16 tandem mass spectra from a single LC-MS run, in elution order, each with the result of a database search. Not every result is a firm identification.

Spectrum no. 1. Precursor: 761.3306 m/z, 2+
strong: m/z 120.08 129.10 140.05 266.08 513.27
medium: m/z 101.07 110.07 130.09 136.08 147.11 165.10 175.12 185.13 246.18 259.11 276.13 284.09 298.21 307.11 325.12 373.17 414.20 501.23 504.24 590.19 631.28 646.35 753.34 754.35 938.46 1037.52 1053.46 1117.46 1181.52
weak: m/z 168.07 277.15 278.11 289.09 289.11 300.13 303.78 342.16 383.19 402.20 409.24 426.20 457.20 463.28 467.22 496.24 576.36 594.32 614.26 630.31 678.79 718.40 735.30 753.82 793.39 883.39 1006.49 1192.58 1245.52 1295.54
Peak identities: 147.11: y1 +K, 246.18: y2 +V, 409.24: y3 +Y, 594.32: y6 +GGA, 754.35: y7 +C(cam), 883.39: y8 +E, 1117.46: y10 +SM(ox), 1245.52: y11 +Q, 276.13: b2 +FQ, 129.10: y1-H2O, 130.09: y1-NH3, 1053.46: y10-CH4SO, 1181.52: y11-CH4SO, 614.26: y11-H2O 2+, 678.79: y12-NH3 2+, 259.11: b2-NH3, 101.07: Imm-Q, 120.08: Imm-F, 136.08: Imm-Y
Peptide: FQQSM(ox)EC(cam)GGAYVK picked at isotope +1
Est. probability: 0.99
Mods: oxidation on M5 and carbamidomethylation on C7
Chemical formula: C64H97N17O22S2
Theoretical neutral mass: 1519.6436 Da
Protein match: Calnexin-like (LOC116292589, A0A6P8HHA9)

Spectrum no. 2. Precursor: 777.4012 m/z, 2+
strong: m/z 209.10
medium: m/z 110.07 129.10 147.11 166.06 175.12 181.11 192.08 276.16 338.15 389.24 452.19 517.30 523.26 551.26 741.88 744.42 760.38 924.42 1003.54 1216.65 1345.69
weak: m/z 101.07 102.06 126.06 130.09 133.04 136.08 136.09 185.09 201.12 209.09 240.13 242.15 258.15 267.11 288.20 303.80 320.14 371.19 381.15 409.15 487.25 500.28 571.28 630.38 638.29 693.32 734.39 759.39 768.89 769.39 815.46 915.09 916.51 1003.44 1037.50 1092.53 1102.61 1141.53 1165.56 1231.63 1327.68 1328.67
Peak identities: no assignments
Peptide: unidentified

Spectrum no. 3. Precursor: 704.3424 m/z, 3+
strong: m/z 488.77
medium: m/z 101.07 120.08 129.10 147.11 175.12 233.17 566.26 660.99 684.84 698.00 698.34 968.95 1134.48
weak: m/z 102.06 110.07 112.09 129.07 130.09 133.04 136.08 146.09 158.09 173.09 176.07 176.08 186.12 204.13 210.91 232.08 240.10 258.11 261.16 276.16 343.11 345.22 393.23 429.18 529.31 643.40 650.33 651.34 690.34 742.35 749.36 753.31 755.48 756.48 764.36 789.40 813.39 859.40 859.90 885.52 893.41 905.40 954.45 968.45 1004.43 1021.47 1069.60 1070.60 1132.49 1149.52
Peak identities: 175.12: y1 +R, 393.23: y3 +FA, 650.33: y5 +QE, 488.77: y8 2+ +GLR, 684.84: y11 2+ +YND, 749.36: y12 2+ +E, 813.39: y13 2+ +Q, 660.99: y16 3+ +AQR, 742.35: b6, 1134.48: b9 +YND, 859.40: b14 2+, 968.45: b16 2+ +FA, 158.09: y1-NH3, 789.40: y6-NH3, 102.06: a1, 173.09: a2, 698.00: prec-H2O 3+, 698.34: prec-NH3 3+, 240.10: QE-H2O internal, 258.11: QE internal, 101.07: Imm-Q, 112.09: Imm-R-NH3, 120.08: Imm-F, 136.08: Imm-Y, 859.90: b14 2+ isotope, 968.95: b16 2+ isotope
Peptide: EAQRQEYNDGLRQEFAR picked at isotope +1
Est. probability: 0.98
Mods: none
Chemical formula: C88H136N30O31
Theoretical neutral mass: 2108.9988 Da
Protein match: Spectrin alpha chain, non-erythrocytic 1-like (LOC116308157, A0A6P8J9G7)

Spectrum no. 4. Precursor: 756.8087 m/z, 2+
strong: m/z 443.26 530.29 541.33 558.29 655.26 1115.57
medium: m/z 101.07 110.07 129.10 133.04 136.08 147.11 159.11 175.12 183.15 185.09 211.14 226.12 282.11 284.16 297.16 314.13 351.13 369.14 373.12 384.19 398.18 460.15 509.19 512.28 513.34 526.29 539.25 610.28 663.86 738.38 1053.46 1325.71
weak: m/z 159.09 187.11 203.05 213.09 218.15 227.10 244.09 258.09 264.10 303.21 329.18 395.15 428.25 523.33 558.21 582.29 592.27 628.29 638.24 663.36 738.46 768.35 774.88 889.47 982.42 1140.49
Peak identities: 398.18: y3 +HNQ, 558.21: y4 +C(cam), 655.26: y5 +P, 768.35: y6 +L, 1053.46: y9 +PGM, 1140.49: y10 +S, 213.09: b2 +DP, 373.12: b3 +C(cam), 460.15: b4 +S, 244.09: y2-NH3, 638.24: y5-NH3, 185.09: a2, 395.15: PC(cam)H internal, 509.19: PC(cam)HN internal, 101.07: Imm-Q, 110.07: Imm-H, 133.04: Imm-C(cam)
Peptide: DPC(cam)SPGMLPC(cam)HNQ
Est. probability: 0.99
Mods: carbamidomethylation on C3 and carbamidomethylation on C10
Chemical formula: C60H93N19O21S3
Theoretical neutral mass: 1511.5956 Da
Mass error: +4.8 ppm
Protein match: Small cysteine-rich protein 2-like (Ate-SCRiP, A0A3P8MJV5)
Peptide ends: one end was not made by the enzyme

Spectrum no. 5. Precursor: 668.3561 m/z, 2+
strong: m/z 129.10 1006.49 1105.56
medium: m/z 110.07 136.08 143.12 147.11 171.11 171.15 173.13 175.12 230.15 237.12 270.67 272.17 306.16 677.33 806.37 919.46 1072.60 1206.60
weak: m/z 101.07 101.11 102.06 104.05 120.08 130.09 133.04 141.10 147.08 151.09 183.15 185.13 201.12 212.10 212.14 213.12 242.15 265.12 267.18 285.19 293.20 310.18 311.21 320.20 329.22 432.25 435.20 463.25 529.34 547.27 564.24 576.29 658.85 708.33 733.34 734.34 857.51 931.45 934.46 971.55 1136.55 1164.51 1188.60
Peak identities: 175.12: y1 +R, 306.16: y2 +M, 435.20: y3 +E, 564.24: y4 +E, 677.33: y5 +I, 806.37: y6 +E, 919.46: y7 +L, 1006.49: y8 +S, 1105.56: y9 +V, 1206.60: y10 +T, 230.15: b2 +KT, 329.22: b3 +V, 529.34: b5 +SL, 1188.60: y10-H2O, 212.14: b2-H2O, 213.12: b2-NH3, 311.21: b3-H2O, 101.11: a1, 658.85: prec-H2O 2+, 102.06: Imm-E, 104.05: Imm-M
Peptide: KTVSLEIEEMR picked at isotope +1
Est. probability: 0.99
Mods: none
Chemical formula: C56H99N15O20S
Theoretical neutral mass: 1333.6912 Da

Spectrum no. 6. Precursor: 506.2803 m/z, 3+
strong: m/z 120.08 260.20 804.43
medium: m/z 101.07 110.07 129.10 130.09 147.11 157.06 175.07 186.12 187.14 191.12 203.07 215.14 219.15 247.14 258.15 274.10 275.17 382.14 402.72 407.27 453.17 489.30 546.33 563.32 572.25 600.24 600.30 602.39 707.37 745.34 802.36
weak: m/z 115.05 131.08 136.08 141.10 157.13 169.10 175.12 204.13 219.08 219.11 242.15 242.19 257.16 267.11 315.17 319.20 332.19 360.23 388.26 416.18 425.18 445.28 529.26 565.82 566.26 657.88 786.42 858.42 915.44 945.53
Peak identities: 147.11: y1 +K, 275.17: y2 +Q, 388.26: y3 +L, 489.30: y4 +T, 602.39: y5 +I, 945.53: y8 +DDI, 565.82: y9 2+ +K(cam), 657.88: y11 2+ +AL, 203.07: b2 +SD, 274.10: b3 +A, 802.36: b7, 915.44: b8 +I, 129.10: y1-H2O, 130.09: y1-NH3, 257.16: y2-H2O, 258.15: y2-NH3, 175.07: a2, 416.18: K(cam)DD internal, 529.26: LK(cam)DD internal, 101.07: Imm-Q
Peptide: SDALK(cam)DDIITLQK
Est. probability: 0.75

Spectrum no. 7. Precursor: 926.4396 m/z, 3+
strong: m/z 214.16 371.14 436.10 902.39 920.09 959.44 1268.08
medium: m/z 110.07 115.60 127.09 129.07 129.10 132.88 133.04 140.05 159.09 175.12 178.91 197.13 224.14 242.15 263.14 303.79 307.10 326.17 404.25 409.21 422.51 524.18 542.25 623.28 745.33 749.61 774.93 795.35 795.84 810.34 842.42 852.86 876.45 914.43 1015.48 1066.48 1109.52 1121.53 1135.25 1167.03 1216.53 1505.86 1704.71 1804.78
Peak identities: 175.12: y1 +R, 810.34: y7, 1216.53: y10 +YKD, 795.35: y14 2+, 1704.71: y15 +D, 852.86: y15 2+, 902.39: y16 2+ +V, 1015.48: y18 2+ +LL, 1109.52: y20 2+ +ST, 1167.03: y21 2+ +D, 1268.08: y23 2+ +TT, 242.15: b2 +QI, 224.14: b2-H2O, 326.17: b3-NH3, 542.25: b5-NH3, 842.42: b8-H2O, 214.16: a2, 920.09: prec-H2O 3+, 133.04: Imm-C(cam)
Peptide: QITTDSTLLVDTGSQYKDGTC(cam)DTTR picked at isotope +1
Est. probability: 0.90
Mods: carbamidomethylation on C21
Chemical formula: C113H186N32O47S
Theoretical neutral mass: 2775.2869 Da
Protein match: Xaa-Pro aminopeptidase 1-like (LOC116306636, A0A6P8J514)

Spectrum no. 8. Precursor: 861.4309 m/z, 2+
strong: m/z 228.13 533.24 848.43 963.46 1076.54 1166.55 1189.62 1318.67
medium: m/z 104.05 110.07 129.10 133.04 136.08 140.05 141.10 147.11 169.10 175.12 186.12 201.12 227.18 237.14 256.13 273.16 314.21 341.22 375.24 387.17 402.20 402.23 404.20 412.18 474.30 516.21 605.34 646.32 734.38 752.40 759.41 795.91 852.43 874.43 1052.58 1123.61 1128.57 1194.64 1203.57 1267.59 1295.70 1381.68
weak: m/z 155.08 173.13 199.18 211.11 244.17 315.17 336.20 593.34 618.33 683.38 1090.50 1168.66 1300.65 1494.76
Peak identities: 175.12: y1 +R, 375.24: y3 +SL, 474.30: y4 +V, 605.34: y5 +M, 848.43: y7 +NE, 963.46: y8 +D, 1076.54: y9 +L, 1189.62: y10 +L, 1318.67: y11 +E, 752.40: y12 2+ +K(cam), 795.91: y13 2+ +S, 404.20: b3 +MSK(cam), 533.24: b4 +E, 646.32: b5 +L, 759.41: b6 +L, 874.43: b7 +D, 1300.65: y11-H2O, 387.17: b3-NH3, 516.21: b4-NH3, 618.33: a5, 852.43: prec-H2O 2+, 173.13: SL-CO internal, 199.18: LL-CO internal, 201.12: SL internal, 227.18: LL internal, 273.16: SK(cam) internal, 315.17: K(cam)E internal, 402.20: SK(cam)E internal, 104.05: Imm-M
Peptide: MSK(cam)ELLDNEMVSLR
Est. probability: 0.75

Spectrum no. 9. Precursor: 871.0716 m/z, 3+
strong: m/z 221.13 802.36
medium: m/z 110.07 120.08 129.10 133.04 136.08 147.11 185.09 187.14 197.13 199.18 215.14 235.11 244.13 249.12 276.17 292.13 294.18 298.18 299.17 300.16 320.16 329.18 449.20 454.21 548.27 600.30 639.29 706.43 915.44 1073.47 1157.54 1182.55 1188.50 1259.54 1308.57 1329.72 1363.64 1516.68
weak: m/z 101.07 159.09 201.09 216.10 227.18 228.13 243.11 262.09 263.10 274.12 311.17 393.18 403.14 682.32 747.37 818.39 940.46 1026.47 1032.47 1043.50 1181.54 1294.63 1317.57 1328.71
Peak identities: 147.11: y1 +K, 294.18: y2 +F, 454.21: y3 +C(cam), 639.29: y5 +GQ, 802.36: y6 +Y, 915.44: y7 +I, 1043.50: y8 +Q, 1157.54: y9 +N, 1317.57: y10 +C(cam), 1032.47: y17 2+, 249.12: b2 +TF, 320.16: b3 +A, 449.20: b4 +E, 548.27: b5 +V, 1181.54: b11, 1294.63: b12 +L, 129.10: y1-H2O, 276.17: y2-H2O, 1026.47: y8-NH3, 221.13: a2, 201.09: AE internal, 243.11: NQ internal, 244.13: KN(deam) internal, 274.12: LC(cam) internal, 300.16: AEV internal, 403.14: C(cam)NQ internal, 101.07: Imm-Q, 120.08: Imm-F, 133.04: Imm-C(cam), 136.08: Imm-Y
Peptide: TFAEVFKN(deam)GEGLC(cam)NQIYGQC(cam)FK
Est. probability: 0.90
Mods: deamidation on N8, carbamidomethylation on C13 and carbamidomethylation on C20
Chemical formula: C116H171N29O36S2
Theoretical neutral mass: 2610.1883 Da
Mass error: +1.8 ppm
Protein match: Riboflavin-binding protein-like (LOC116308411, A0A6P8J4S3)

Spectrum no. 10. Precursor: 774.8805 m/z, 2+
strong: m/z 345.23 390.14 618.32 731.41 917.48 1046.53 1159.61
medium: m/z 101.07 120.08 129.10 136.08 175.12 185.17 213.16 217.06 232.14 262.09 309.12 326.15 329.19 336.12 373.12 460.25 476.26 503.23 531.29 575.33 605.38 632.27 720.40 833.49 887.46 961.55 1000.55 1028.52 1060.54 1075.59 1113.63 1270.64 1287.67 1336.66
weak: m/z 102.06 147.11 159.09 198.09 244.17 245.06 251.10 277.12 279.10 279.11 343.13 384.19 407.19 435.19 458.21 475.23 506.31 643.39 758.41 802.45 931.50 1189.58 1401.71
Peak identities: 175.12: y1 +R, 232.14: y2 +G, 345.23: y3 +L, 460.25: y4 +D, 531.29: y5 +A, 618.32: y6 +S, 731.41: y7 +L, 917.48: y8 +W, 1046.53: y9 +E, 1159.61: y10 +L, 1287.67: y11 +Q, 262.09: b2 +(carb)-M(ox)A, 390.14: b3 +Q, 503.23: b4 +L, 632.27: b5 +E, 1028.52: y9-H2O, 1270.64: y11-NH3, 198.09: b2-CH4SO, 326.15: b3-CH4SO, 373.12: b3-NH3, 475.23: a4, 101.07: Imm-Q, 102.06: Imm-E, 159.09: Imm-W
Peptide: (carb)-M(ox)AQLEWLSADLGR
Est. probability: 0.70

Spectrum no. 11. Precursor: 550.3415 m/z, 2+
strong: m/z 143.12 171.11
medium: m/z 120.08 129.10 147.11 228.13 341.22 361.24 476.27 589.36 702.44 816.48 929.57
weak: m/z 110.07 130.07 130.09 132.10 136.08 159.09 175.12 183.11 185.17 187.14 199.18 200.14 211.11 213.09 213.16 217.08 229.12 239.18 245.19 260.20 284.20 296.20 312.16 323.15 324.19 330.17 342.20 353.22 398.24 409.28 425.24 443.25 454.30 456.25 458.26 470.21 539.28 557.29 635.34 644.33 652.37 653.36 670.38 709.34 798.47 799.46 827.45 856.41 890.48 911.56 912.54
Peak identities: 147.11: y1 +K, 260.20: y2 +L, 361.24: y3 +T, 476.27: y4 +D, 589.36: y5 +L, 702.44: y6 +L, 816.48: y7 +N, 929.57: y8 +L, 171.11: b2 +AV, 284.20: b3 +L, 398.24: b4 +N, 129.10: y1-H2O, 130.09: y1-NH3, 458.26: y4-H2O, 798.47: y7-H2O, 799.46: y7-NH3, 911.56: y8-H2O, 912.54: y8-NH3, 143.12: a2, 185.17: VL-CO internal, 200.14: LN-CO internal, 213.16: VL internal, 217.08: DT internal, 228.13: LN internal, 229.12: LD internal, 312.16: LDT-H2O internal, 330.17: LDT internal, 341.22: LNL internal, 342.20: LLD internal, 443.25: LLDT internal, 454.30: LNLL internal, 456.25: NLLD internal
Peptide: AVLNLLDTLK
Est. probability: 0.99
Mods: none
Chemical formula: C50H90N12O15
Theoretical neutral mass: 1098.6649 Da
Mass error: +3.3 ppm
Protein match: Uncharacterized protein LOC116290172 (LOC116290172, A0A6P8H9A9)
Peptide ends: one end was not made by the enzyme

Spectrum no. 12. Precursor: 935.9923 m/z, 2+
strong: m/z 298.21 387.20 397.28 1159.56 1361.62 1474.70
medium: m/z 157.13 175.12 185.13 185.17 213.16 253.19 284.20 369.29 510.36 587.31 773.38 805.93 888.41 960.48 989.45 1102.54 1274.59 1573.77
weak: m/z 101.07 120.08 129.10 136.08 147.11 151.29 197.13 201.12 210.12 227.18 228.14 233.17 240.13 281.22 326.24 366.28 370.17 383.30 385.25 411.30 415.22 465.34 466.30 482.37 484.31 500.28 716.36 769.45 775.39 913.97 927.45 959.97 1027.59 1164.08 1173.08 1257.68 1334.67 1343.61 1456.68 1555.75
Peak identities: 175.12: y1 +R, 387.20: y3 +PN(deam), 500.28: y4 +L, 587.31: y5 +S, 716.36: y6 +E, 773.38: y7 +G, 888.41: y8 +D, 989.45: y9 +T, 1102.54: y10 +L, 1159.56: y11 +G, 1274.59: y12 +D, 1361.62: y13 +S, 1474.70: y14 +L, 1573.77: y15 +V, 185.13: b2 +AL, 298.21: b3 +I, 397.28: b4 +V, 510.36: b5 +L, 769.45: b8 +SDG, 370.17: y3-NH3, 1343.61: y13-H2O, 1456.68: y14-H2O, 1555.75: y15-H2O, 157.13: a2, 369.29: a4, 482.37: a5, 185.17: IV-CO internal, 201.12: LS internal, 213.16: IV internal, 227.18: LI internal, 326.24: LIV internal, 415.22: VLSD internal
Peptide: ALIVLSDGLTDGESLPN(deam)R
Est. probability: 0.98
Mods: deamidation on N17
Chemical formula: C80H135N21O30
Theoretical neutral mass: 1869.9684 Da
Mass error: +0.9 ppm
Protein match: Uncharacterized protein LOC116307834 (LOC116307834, A0A6P8J886)

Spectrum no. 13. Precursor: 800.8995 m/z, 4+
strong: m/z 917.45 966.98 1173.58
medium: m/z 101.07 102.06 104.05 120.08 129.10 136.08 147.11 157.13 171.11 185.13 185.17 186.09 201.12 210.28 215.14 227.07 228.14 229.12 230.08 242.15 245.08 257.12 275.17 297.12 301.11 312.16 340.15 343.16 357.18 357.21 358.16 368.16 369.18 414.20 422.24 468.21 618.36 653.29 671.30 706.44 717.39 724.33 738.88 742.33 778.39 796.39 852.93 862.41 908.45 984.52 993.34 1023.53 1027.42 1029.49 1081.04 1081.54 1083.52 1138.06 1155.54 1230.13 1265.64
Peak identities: 147.11: y1 +K, 275.17: y2 +Q, 422.24: y3 +F, 618.36: y5 +PV, 778.39: y6 +C(cam), 1029.49: y8 +NH, 738.88: y11 2+ +YVK(cam), 796.39: y12 2+ +D, 852.93: y13 2+ +L, 917.45: y14 2+ +E, 966.98: y15 2+ +V, 1023.53: y16 2+ +I, 1081.04: y17 2+ +D, 1138.06: y18 2+ +N, 1173.58: y19 2+ +A, 1230.13: y20 2+ +I, 1265.64: y21 2+ +A, 245.08: b2 +ED, 358.16: b3 +L, 671.30: b6 +QGQ, 742.33: b7 +A, 1155.54: b11, 129.10: y1-H2O, 227.07: b2-H2O, 340.15: b3-H2O, 468.21: b4-H2O, 653.29: b6-H2O, 724.33: b7-H2O, 908.45: b9-H2O, 102.06: a1, 157.13: AI-CO internal, 185.13: AI internal, 186.09: QG internal, 201.12: DL-CO internal, 229.12: DL internal, 230.08: ND internal, 242.15: LQ internal, 257.12: GQA internal, 301.11: AND internal, 343.16: NDI internal, 357.18: DLQ internal, 414.20: DLQG internal, 101.07: Imm-Q, 120.08: Imm-F, 136.08: Imm-Y, 1081.54: y17 2+ isotope
Peptide: EDLQGQAIANDIVELDYVK(cam)NHC(cam)PVFQK
Est. probability: 0.70

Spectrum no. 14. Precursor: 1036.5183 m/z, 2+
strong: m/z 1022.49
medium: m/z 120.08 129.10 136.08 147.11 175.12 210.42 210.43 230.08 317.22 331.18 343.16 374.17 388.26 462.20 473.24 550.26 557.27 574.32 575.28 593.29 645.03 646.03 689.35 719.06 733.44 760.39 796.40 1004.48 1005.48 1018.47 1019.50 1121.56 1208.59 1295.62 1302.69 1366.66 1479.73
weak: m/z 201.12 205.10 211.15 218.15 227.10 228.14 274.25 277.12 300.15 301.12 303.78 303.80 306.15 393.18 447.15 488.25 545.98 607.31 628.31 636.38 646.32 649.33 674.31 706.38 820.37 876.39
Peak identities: 147.11: y1 +K, 550.26: y4 +NSW(ox), 649.33: y5 +V, 796.40: y6 +F, 1022.49: y8 +PE, 1121.56: y9 +V, 1208.59: y10 +S, 1295.62: y11 +S, 1366.66: y12 +A, 201.12: b2 +LS, 593.29: b6, 706.38: b7 +I, 129.10: y1-H2O, 331.18: y2-H2O, 1004.48: y8-H2O, 575.28: b6-H2O, 306.15: TGF internal, 374.17: PEF internal, 393.18: STGF internal, 473.24: VPEF internal, 674.31: PEFVNS internal, 120.08: Imm-F
Peptide: LSSTGFIASSVPEFVNSW(ox)K
Est. probability: 0.75

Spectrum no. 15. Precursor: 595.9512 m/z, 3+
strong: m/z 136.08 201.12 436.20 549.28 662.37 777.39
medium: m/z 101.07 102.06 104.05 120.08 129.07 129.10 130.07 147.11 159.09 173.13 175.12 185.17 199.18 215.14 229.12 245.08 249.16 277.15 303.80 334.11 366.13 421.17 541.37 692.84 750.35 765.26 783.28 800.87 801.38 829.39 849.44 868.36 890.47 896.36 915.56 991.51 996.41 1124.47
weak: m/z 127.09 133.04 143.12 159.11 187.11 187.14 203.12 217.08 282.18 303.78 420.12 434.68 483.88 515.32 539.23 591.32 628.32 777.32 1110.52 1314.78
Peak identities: 175.12: y1 +R, 436.20: y3 +C(cam)T, 549.28: y4 +L, 662.37: y5 +I, 777.39: y6 +D, 890.47: y7 +I, 628.32: y10 2+ +E(na)TL, 692.84: y11 2+ +E, 750.35: y12 2+ +D, 800.87: y13 2+ +T, 829.39: y14 2+ +G, 129.07: b2 +GA, 783.28: b8, 896.36: b9 +L, 1124.47: b11 +ID, 765.26: b8-H2O, 101.07: a2, 868.36: a9, 187.14: TL-CO internal, 201.12: ID-CO internal, 215.14: TL internal, 217.08: TD internal, 229.12: ID internal, 245.08: DE internal, 102.06: Imm-E, 133.04: Imm-C(cam), 801.38: y13 2+ isotope
Peptide: GAGTDEETLIDILC(cam)TR, carrying a sodium ion in place of a proton (+21.982 Da) at an undetermined site
Est. probability: 0.90
Protein match: Annexin (LOC116308481, A0A6P8JAL5)

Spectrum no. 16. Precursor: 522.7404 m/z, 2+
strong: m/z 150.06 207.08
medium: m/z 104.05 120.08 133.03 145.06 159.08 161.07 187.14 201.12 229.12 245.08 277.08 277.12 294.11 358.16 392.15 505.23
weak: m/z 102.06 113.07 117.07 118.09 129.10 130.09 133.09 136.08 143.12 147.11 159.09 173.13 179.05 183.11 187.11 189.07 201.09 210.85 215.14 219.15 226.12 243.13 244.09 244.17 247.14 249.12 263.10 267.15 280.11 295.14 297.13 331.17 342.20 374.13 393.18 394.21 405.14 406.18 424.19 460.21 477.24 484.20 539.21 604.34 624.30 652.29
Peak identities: 150.06: y1 +M, 207.08: y2 +G, 294.11: y3 +S, 393.18: y4 +V, 229.12: b2 +LD, 358.16: b3 +E, 505.23: b4 +F, 652.29: b5 +F, 189.07: y2-H2O, 201.12: a2, 477.24: a4, 624.30: a5, 117.07: SG-CO internal, 145.06: SG internal, 187.11: VS internal, 219.15: FV-CO internal, 245.08: DE internal, 247.14: FV internal, 249.12: EF-CO internal, 267.15: FF-CO internal, 277.12: EF internal, 295.14: FF internal, 374.13: DEF-H2O internal, 392.15: DEF internal, 394.21: FFV internal, 406.18: EFF-H2O internal, 424.19: EFF internal, 539.21: DEFF internal, 102.06: Imm-E, 104.05: Imm-M, 120.08: Imm-F
Peptide: LDEFFVSGM
Est. probability: 0.99
Mods: none
Chemical formula: C48H69N9O15S
Theoretical neutral mass: 1043.4634 Da
Mass error: +2.7 ppm
Protein match: Calpain-B-like isoform X1 (LOC116292719, A0A6P8HTG6)
Peptide ends: one end was not made by the enzyme

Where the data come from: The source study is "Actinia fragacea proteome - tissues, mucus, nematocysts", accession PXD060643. Sample from Actinia fragacea. The sample: extract: SDT buffer protein extract, trypsin digest. Proteins were cut into peptides with trypsin. Acquisition: HCD on Q Exactive HF.